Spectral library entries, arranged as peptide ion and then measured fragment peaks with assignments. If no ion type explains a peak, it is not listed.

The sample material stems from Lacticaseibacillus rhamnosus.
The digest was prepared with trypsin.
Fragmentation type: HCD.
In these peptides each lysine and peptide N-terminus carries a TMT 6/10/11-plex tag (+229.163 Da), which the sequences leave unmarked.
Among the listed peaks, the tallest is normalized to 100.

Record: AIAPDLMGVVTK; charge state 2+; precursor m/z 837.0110
230.170 62 intact tag
301.207 52 b1
376.275 30 y1
414.292 66 b2
477.325 43 y2
485.329 100 b3
576.395 20 y3
697.408 50 b5
732.482 24 y5
1188.689 90 y9
Estimated confidence: almost certain